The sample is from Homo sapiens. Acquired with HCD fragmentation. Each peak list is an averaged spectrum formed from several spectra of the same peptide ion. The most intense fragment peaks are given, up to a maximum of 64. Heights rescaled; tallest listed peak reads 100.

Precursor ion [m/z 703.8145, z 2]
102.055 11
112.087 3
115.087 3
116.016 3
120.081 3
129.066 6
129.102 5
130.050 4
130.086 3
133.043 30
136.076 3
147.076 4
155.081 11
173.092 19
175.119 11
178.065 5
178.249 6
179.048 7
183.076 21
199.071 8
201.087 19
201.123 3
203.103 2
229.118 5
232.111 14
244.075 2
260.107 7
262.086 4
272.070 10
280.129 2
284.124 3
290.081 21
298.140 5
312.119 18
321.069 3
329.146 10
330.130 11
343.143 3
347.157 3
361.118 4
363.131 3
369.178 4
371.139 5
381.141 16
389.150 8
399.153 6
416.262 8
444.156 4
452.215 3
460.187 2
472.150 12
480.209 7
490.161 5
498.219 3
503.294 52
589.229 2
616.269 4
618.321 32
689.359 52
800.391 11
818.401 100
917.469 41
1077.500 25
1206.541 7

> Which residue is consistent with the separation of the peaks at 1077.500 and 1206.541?
The difference is 129.041, which corresponds to glutamate (E), residue mass 129.043.

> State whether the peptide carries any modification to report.
Yes: carbamidomethylation on C4.

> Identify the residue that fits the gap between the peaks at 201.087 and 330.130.
The residue mass of glutamate (E) is 129.043, which matches the gap of 129.043.

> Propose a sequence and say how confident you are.
EAEC[Carbamidomethyl]VEADSGRLA - very high

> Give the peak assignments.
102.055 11 a(1)
112.087 3 immonium R-NH3
115.087 3 unassigned
116.016 3 unassigned
120.081 3 unassigned
129.066 6 unassigned
129.102 5 unassigned
130.050 4 unassigned
130.086 3 unassigned
133.043 30 immonium C(cam)
136.076 3 unassigned
147.076 4 unassigned
155.081 11 unassigned
173.092 19 a(2)
175.119 11 unassigned
178.065 5 unassigned
178.249 6 unassigned
179.048 7 unassigned
183.076 21 b(2)-H2O
199.071 8 unassigned
201.087 19 b(2)
201.123 3 internal VE-CO
203.103 2 unassigned
229.118 5 internal VE
232.111 14 internal C[Carbamidomethyl]V-CO
244.075 2 unassigned
260.107 7 internal C[Carbamidomethyl]V
262.086 4 internal EC[Carbamidomethyl]-CO
272.070 10 internal EC[Carbamidomethyl]-H2O
280.129 2 unassigned
284.124 3 unassigned
290.081 21 internal EC[Carbamidomethyl]
298.140 5 unassigned
312.119 18 b(3)-H2O
321.069 3 unassigned
329.146 10 unassigned
330.130 11 b(3)
343.143 3 unassigned
347.157 3 unassigned
361.118 4 internal AEC[Carbamidomethyl]
363.131 3 unassigned
369.178 4 unassigned
371.139 5 internal EC[Carbamidomethyl]V-H2O
381.141 16 unassigned
389.150 8 internal EC[Carbamidomethyl]V
399.153 6 unassigned
416.262 8 y(4)
444.156 4 unassigned
452.215 3 unassigned
460.187 2 internal AEC[Carbamidomethyl]V
472.150 12 b(4)-H2O
480.209 7 unassigned
490.161 5 b(4)
498.219 3 unassigned
503.294 52 y(5)
589.229 2 b(5)
616.269 4 unassigned
618.321 32 y(6)
689.359 52 y(7)
800.391 11 y(8)-H2O
818.401 100 y(8)
917.469 41 y(9)
1077.500 25 y(10)
1206.541 7 y(11)

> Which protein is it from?
Keratin, type II cuticular Hb3 (KRT83, P78385), residues 170 to 182 (other genes whose proteins hold it: 3).